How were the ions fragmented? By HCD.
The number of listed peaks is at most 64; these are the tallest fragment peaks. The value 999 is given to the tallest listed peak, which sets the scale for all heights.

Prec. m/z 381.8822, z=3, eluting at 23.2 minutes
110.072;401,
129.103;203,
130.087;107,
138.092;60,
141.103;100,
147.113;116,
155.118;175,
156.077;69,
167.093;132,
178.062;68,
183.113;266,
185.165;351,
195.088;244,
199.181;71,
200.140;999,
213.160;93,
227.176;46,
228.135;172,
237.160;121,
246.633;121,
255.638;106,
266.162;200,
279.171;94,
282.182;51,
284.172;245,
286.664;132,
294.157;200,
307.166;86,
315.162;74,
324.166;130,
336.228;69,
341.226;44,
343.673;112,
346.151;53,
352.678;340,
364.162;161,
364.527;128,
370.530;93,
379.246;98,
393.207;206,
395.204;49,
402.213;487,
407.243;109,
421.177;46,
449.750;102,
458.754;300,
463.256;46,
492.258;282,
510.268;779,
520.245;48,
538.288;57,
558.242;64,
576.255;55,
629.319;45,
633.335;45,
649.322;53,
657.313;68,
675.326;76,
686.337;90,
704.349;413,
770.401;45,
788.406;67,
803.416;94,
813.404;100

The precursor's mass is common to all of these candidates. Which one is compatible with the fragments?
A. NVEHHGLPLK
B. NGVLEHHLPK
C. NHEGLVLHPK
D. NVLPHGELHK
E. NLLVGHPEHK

Answer: E
How many b and y ions does each candidate match? 1 for A, 1 for B, 1 for C, 2 for D and 11 for E.

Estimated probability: 99%
Ions assigned: 110.072 (imm. H), 129.103 (y1-18), 130.087 (y1-17), 147.113 (y1), 167.093 (int(GH-28)), 185.165 (int(LV-28)), 195.088 (int(GH)), 199.181 (int(LL-28)), 200.140 (a2), 213.160 (int(LV)), 227.176 (int(LL)), 228.135 (b2), 246.633 (y4-18^2), 255.638 (y4^2), 266.162 (y2-18), 284.172 (y2), 294.157 (int(VGH)), 315.162 (y5-18^2), 324.166 (y5^2), 343.673 (y6-18^2), 346.151 (int(HPE-18)), 352.678 (y6^2), 364.162 (int(HPE)), 393.207 (y7-18^2), 395.204 (y3-18), 402.213 (y7^2), 407.243 (int(LVGH)), 449.750 (y8-18^2), 458.754 (y8^2), 492.258 (y4-18), 510.268 (y4), 629.319 (y5-18), 686.337 (y6-18), 704.349 (y6), 803.416 (y7)